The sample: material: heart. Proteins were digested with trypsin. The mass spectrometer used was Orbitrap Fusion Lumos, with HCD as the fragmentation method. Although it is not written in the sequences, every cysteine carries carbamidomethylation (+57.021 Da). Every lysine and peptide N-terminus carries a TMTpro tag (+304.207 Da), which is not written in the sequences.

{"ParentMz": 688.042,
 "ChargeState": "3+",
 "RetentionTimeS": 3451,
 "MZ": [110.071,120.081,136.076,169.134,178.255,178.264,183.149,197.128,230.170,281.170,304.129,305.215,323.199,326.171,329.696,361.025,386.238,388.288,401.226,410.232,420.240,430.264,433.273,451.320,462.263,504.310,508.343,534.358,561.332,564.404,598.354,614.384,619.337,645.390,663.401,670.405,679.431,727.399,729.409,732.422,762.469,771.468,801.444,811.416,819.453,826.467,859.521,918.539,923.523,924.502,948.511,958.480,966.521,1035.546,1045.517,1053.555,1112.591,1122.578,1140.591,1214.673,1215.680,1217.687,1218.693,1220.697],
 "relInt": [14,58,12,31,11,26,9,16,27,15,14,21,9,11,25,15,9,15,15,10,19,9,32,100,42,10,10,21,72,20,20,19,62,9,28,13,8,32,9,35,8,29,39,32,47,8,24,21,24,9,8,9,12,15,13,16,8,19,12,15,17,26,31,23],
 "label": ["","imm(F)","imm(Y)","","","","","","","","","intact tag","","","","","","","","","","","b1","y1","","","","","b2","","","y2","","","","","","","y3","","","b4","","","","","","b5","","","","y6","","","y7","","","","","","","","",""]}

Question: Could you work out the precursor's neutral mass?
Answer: The m/z less the proton mass (1.00728), all multiplied by 3, is 2061.104 Da.

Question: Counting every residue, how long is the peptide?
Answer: 13 residues long.

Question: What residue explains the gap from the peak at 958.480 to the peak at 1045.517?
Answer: The gap comes to 87.037. The residue that fits is serine (S), residue mass 87.032.

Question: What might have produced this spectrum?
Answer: QQPLFVSGGDDYK, very high
Probable co-eluting peptide: QADLSFSSPVEM[Oxidation]K (3+), giving b2 at 504.31 | y2 at 598.35 | b3 at 619.34 | y3 at 727.40 | b4 at 732.42 | b5 at 819.45 | y4 at 826.47 | y5 at 923.52 | b6 at 966.52 | b7 at 1053.56 | b8 at 1140.59